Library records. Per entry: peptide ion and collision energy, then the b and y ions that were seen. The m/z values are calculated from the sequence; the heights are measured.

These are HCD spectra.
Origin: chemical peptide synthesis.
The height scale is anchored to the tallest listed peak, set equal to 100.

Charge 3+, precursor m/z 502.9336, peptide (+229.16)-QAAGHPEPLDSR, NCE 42
813.410[24] [y7+];
716.357[8] [y6+];
694.383[21] [b5+];
587.315[71] [y5+];
557.324[95] [b4+];
509.269[2] [b8++];
500.303[39] [b3+];
490.262[6] [y4+];
460.743[4] [b7++];
429.266[26] [b2+];
407.209[1] [y7++];
396.222[2] [b6++];
377.178[7] [y3+];
358.229[24] [b1+];
347.695[19] [b5++];
294.161[9] [y5++];
262.151[100] [y2+];
175.119[15] [y1+]

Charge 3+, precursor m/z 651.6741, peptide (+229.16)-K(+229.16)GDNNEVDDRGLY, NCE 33
1194.539[14] [y10+];
837.410[10] [y7+];
738.342[5] [y6+];
723.367[24] [b9++];
665.854[100] [b8++];
623.315[71] [y5+];
608.340[14] [b7++];
558.806[33] [b6++];
508.288[24] [y4+];
494.285[10] [b5++];
437.263[10] [b4++];
380.242[100] [b3++];
182.081[10] [y1+]

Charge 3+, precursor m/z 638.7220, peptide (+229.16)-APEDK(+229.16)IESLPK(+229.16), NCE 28
807.479[63] [y10++];
802.487[8] [y5+];
758.953[2] [y9++];
721.419[30] [b9++];
694.432[11] [y8++];
673.445[15] [y4+];
664.877[17] [b8++];
642.330[39] [b4+];
636.918[100] [y7++];
621.361[33] [b7++];
586.413[5] [y3+];
556.839[17] [b6++];
527.303[7] [b3+];
500.297[6] [b5++];
473.328[43] [y2+];
376.276[2] [y1+];
301.207[37] [b1+]

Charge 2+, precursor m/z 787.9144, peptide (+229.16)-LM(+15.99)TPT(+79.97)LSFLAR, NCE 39
706.425[62] [y6+];
593.341[24] [y5+];
591.337[21] [b3+];
506.309[17] [y4+];
490.290[22] [b2+];
359.240[10] [y3+];
343.254[100] [b1+];
246.156[15] [y2+];
175.119[81] [y1+]

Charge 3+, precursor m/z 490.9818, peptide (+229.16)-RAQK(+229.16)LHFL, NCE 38
596.888[100] [b6++];
585.367[13] [b3+];
528.358[97] [b5++];
471.816[61] [b4++];
457.308[18] [b2+];
416.229[47] [y3+];
386.271[18] [b1+];
293.187[8] [b3++];
279.170[66] [y2+];
193.639[13] [b1++];
132.102[13] [y1+]

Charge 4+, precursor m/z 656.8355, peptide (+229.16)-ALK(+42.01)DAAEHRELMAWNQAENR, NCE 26
988.460[10] [y8+];
947.496[19] [b14++];
927.937[9] [y15++];
917.422[14] [y7+];
892.418[15] [y14++];
854.456[100] [b13++];
827.897[8] [y13++];
818.938[28] [b12++];
779.393[6] [b18+++];
759.368[5] [y12++];
753.417[19] [b11++];
736.379[16] [b17+++];
731.343[57] [y6+];
712.700[45] [b16+++];
699.424[24] [b4+];
670.014[70] [b15+++];
642.639[15] [y16+++];
632.000[34] [b14+++];
617.300[52] [y5+];
569.973[77] [b13+++];
554.303[5] [b8++];
546.294[37] [b12+++];
502.614[27] [b11+++];
494.733[3] [y8++];
489.242[62] [y4+];
464.919[10] [b10+++];
459.215[15] [y7++];
421.253[3] [b6++];
418.204[30] [y3+];
414.291[4] [b2+];
385.734[9] [b5++];
366.175[15] [y6++];
350.216[13] [b4++];
309.154[6] [y5++];
292.702[8] [b3++];
289.162[19] [y2+];
175.119[7] [y1+]